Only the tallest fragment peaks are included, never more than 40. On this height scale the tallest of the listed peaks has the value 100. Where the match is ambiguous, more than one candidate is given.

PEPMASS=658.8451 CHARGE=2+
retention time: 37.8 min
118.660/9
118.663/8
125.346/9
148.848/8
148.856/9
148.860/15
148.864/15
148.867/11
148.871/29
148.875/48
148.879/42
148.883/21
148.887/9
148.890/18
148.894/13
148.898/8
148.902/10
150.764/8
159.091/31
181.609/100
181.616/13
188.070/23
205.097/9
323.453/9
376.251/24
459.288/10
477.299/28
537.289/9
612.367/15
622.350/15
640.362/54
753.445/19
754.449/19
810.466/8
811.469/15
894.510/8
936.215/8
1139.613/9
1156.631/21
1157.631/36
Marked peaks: y1 +W = 205.097 | b1 +[+304.2071]-A = 376.251 | b2 +T = 477.299 | b3 +Y = 640.362 | b4 +I = 753.445 | b5 +G = 810.466 | b2-18 = 459.288 | b3-18 = 622.350 | a3 = 612.367 | imm. W = 159.091
Match: [+304.2071]-ATYIGTSNW (confident)
Mods: a TMTpro tag on the N-terminus; Formula: C54[13C]7H90N12[15N]2O18; Matched intensity: 28%; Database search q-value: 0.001; Taxon: Homo sapiens; Precursor neutral mass: 1315.676 Da; Order taken from the database: T6-N8

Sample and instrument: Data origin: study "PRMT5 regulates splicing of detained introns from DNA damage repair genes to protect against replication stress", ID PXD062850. Source species: Homo sapiens. Sample conditions: material: Merkel cell carcinoma cells. The peptides result from digestion with trypsin. Mass spectrometer Orbitrap Eclipse, fragmentation HCD.